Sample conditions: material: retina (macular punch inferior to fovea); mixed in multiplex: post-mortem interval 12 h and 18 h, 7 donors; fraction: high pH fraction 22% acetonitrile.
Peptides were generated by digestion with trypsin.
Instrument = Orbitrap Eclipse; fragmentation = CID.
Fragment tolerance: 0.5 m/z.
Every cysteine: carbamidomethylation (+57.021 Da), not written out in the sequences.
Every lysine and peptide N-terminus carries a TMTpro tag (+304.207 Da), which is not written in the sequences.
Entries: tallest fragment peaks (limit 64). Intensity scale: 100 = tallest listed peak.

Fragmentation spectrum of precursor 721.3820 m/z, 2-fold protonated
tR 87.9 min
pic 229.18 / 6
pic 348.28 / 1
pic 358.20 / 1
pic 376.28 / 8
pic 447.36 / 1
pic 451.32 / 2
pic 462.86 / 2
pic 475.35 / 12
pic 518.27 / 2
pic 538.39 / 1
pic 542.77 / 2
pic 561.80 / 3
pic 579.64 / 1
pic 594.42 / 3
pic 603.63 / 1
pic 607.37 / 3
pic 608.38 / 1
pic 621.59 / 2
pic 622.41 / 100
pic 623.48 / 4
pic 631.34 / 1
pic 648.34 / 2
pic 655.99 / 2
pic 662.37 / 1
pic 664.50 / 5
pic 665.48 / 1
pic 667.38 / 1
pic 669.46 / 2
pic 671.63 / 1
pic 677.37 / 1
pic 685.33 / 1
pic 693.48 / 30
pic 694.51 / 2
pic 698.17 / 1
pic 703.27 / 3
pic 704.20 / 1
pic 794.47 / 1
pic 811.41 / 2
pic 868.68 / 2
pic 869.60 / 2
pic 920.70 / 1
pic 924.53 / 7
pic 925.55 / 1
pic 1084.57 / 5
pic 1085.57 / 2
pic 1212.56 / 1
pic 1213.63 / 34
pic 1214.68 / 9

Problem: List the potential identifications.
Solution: ITEYLCEPL (0.99)

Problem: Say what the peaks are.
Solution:
ion	m/z
b7	1213.63
b7 M+1	1214.68
b5	924.53
y2	229.18
b6	1084.57
b4	811.41
y4	518.27
b6 M+1	1085.57
y3	358.20
b5 M+1	925.55

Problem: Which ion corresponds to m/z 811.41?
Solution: The ion b4 accounts for m/z 811.41: the first 4 residues (ITEY), charge 1+.